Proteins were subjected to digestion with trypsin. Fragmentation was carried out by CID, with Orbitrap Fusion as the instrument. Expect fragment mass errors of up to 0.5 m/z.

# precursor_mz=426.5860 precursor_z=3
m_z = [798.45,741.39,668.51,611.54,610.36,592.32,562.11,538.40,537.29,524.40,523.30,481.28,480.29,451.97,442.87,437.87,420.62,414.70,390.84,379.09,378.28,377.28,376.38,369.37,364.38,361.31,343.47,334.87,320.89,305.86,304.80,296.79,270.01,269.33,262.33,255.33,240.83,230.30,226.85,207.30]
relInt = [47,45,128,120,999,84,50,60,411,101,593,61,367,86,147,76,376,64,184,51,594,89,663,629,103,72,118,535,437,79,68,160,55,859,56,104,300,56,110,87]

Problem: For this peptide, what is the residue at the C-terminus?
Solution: K (lysine).

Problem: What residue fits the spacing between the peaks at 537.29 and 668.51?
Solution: Difference 131.22, in line with methionine (M) (residue mass 131.04).

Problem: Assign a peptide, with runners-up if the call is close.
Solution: (tmt)-IHGMSFK(tmt), high

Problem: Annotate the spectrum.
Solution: {"y1": 376.38, "y2": 523.30, "y2^2": 262.33, "y3": 610.36, "y3^2": 305.86, "y4": 741.39, "y5": 798.45, "b2": 480.29, "b2^2": 240.83, "b3": 537.29, "b3^2": 269.33, "b4": 668.51, "b4^2": 334.87, "b5^2": 378.28, "b6^2": 451.97, "y3-18": 592.32, "y5-18^2": 390.84, "b5-18^2": 369.37, "b6-18^2": 442.87, "parent-18^3": 420.62, "y1 13C": 377.28, "b2 13C": 481.28, "y2 13C": 524.40, "b3 13C": 538.40, "y3 13C": 611.54}

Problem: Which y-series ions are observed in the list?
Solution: y1, y2, y3, y4 and y5.

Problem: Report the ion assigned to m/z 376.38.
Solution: m/z 376.38 is labelled y1, which refers to the last residue (K), charge 1+.